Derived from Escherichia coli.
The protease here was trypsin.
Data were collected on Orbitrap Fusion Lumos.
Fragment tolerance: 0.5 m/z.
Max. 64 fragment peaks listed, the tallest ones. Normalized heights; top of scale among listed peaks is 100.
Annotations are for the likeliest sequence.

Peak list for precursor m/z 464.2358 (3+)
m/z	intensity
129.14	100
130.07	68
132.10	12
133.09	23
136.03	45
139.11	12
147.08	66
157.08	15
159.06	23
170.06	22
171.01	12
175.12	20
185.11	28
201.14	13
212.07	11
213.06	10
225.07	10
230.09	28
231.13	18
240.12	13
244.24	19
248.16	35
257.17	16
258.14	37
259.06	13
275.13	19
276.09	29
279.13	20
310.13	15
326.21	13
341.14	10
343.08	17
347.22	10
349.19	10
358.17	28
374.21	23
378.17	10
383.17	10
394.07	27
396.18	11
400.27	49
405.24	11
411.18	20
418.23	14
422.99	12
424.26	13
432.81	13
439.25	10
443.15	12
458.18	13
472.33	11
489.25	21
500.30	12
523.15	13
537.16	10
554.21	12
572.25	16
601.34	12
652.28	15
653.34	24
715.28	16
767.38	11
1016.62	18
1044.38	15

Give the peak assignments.
- y(1)-H2O, 129.14
- y(1), 147.08
- imm W, 159.06
- y(2), 248.16
- b(2)-NH3, 326.21
- b(2), 343.08
- y(3), 347.22
- b(5)-H2O(2+) or b(8)(3+), 349.19
- b(5)(2+), 358.17
- y(7)(2+), 396.18
- y(4)-H2O, 400.27
- y(4), 418.23
- b(6)(2+), 422.99
- b(9)(2+) or a(4), 572.25
- b(5), 715.28
- b(8), 1044.38

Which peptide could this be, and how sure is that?
WRKEDEEAVTK (very strong)

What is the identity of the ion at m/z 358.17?
m/z 358.17: b(5)(2+), the first 5 residues (WRKED), charge 2+.

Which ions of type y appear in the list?
y1, y2, y3, y4 and y7.

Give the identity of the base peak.
That's y(1)-H2O at m/z 129.14, in other words the last residue (K), charge 1+ after loss of water.

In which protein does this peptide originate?
Ferric enterobactin transport ATP-binding protein FepC (fepC, P23878), residues 116 to 126.